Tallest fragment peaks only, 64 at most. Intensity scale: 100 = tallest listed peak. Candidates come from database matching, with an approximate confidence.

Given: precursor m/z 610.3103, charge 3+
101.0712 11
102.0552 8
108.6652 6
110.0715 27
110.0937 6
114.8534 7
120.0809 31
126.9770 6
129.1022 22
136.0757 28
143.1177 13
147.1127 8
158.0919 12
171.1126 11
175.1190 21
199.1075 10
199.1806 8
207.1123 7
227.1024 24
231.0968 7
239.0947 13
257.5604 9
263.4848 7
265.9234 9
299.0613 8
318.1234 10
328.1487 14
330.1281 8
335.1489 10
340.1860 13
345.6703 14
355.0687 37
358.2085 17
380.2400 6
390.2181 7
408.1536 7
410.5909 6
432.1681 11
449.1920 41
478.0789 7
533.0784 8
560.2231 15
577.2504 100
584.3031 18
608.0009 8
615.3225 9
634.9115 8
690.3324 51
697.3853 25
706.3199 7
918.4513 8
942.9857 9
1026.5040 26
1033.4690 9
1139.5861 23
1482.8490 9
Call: KQTPELVDDLIQNC[Carbamidomethyl]R, probability 99%
Modifications: carbamidomethylation on C14
Formula: C76H129N23O27S
Theoretical neutral mass: 1827.9149 Da
Share of listed intensity explained: 63%
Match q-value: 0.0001
Protein: Bm5200, isoform b (Bm5200, A0A0J9XW21)
Taxon: Brugia malayi
Order taken from the database: K1-T3, P4-E5
Peak annotations:
* 577.2504 = y4
* 690.3324 = y5
* 449.1920 = y3
* 120.0809 = b2-H2O^2
* 1026.5040 = b9
* 697.3853 = b6
* 227.1024 = int(PE)
* 1139.5861 = b10
* 175.1190 = y1
* 584.3031 = b5
* 358.2085 = b3
* 560.2231 = y4-NH3
* 345.6703 = y5^2
* 328.1487 = int(TPE)
* 340.1860 = int(PEL)
* 158.0919 = y1-NH3
* 432.1681 = y3-NH3
* 171.1126 = int(TP-CO)
* 101.0712 = imm Q
* 318.1234 = y2-NH3
* 335.1489 = y2
* 199.1075 = int(TP)
* 1033.4690 = y8
* 102.0552 = imm E
* 918.4513 = y7
* 330.1281 = int(VDD)
* 390.2181 = b7-NH3^2

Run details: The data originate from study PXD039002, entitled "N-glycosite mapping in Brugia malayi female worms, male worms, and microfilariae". Derived from Brugia malayi. The study maps N-linked glycosylation sites across the proteome of the filarial parasite Brugia malayi at three host stages: adult female worms, adult male worms and microfilariae. Tryptic peptides were deglycosylated with PNGase F in 18O water, either without enrichment (total) or after Fbs1-GYR enrichment of N-glycopeptides. Each stage sample was a pooled lysate analysed in technical triplicate. The sample: material: whole worms; time: adult male; treatment: PNGase F deglycosylation in 18O water; extract: total tryptic peptides (no enrichment). The proteins had been digested by trypsin. Instrument used: Q Exactive.